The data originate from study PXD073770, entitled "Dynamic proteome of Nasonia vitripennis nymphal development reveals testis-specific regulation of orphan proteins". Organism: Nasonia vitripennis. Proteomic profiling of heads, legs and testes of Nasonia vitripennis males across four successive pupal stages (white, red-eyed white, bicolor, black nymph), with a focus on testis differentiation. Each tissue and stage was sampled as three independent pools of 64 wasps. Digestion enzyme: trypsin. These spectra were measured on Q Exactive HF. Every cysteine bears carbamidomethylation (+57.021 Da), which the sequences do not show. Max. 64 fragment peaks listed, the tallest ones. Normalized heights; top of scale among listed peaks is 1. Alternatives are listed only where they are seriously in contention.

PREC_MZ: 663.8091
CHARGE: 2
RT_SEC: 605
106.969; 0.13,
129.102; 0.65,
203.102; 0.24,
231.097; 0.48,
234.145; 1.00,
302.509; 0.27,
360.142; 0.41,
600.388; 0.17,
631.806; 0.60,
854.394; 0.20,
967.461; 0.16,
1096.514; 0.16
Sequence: TEEIKM[Oxidation]ETDSK (confidence 90%)
Formula: C53H91N13O24S
Matched intensity: 87%
Cleavages seen: 4 of 10
Neutral mass: 1325.604 Da
Peaks accounted for: 129.102 y1-H2O, 203.102 a2, 231.097 b2, 234.145 y2, 360.142 b3, 631.806 precursor-CH4SO²⁺, 854.394 y7, 967.461 y8, 1096.514 y9